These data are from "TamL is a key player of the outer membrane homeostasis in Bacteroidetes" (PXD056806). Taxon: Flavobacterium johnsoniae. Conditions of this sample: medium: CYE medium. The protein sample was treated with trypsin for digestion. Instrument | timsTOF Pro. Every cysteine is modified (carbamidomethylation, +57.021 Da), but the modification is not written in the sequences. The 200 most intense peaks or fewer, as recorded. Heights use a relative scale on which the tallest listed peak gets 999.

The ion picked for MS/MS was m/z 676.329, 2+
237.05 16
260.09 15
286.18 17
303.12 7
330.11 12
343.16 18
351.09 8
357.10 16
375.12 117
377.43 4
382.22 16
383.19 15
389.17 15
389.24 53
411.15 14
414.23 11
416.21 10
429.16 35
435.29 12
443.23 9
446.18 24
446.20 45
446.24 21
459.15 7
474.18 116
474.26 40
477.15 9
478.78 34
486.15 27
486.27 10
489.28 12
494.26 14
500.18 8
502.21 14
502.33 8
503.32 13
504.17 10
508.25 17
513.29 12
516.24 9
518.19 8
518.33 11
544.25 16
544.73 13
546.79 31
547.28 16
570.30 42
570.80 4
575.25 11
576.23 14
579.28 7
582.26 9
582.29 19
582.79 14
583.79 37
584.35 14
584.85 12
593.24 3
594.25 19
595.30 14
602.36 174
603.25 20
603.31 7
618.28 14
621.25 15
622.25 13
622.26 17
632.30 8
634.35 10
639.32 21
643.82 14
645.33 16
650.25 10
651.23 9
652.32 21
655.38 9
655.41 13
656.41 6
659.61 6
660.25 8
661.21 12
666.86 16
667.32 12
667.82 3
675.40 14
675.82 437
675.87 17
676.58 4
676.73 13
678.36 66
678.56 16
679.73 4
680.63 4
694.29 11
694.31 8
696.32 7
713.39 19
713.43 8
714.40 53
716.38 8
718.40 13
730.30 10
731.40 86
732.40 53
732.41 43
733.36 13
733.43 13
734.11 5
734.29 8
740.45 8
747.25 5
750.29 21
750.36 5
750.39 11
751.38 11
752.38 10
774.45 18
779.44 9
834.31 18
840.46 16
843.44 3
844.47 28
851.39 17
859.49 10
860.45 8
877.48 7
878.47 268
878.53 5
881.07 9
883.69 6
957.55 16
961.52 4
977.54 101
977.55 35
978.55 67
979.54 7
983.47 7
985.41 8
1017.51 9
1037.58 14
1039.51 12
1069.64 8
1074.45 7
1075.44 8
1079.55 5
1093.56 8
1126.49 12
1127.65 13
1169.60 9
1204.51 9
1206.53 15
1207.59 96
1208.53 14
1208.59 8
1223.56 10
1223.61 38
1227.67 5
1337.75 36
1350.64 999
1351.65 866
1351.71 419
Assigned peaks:
* 1351.65 = precursor
* 878.47 = y7
* 602.36 = y5
* 375.12 = b4
* 474.18 = b5
* 977.54 = y8
* 1207.59 = y10
* 731.40 = y6
* 978.55 = y8 isotope
* 732.40 = y6 isotope
* 546.79 = y9++
* 750.29 = b7
* 603.25 = b6-H2O
* 713.39 = y6-H2O
* 286.18 = y2-NH3
* 357.10 = b4-H2O
* 621.25 = b6
* 260.09 = b3
* 584.35 = y5-H2O
* 595.30 = y10-H2O++
* 667.32 = precursor-H2O++
* 860.45 = y7-H2O
* 1208.59 = y10 isotope
* 667.82 = precursor-H2O++ isotope
Call: GSDDVFEGEIRK, 0.99
Elemental formula: C57H90N16O22 | Calculated monoisotopic mass: 1350.6416 Da | Cleavages seen: 6 of 11 | Protein match: GTPase Der (der, A5FIR0) | Order not fixed by the main ion series: G1-S2, G8-K12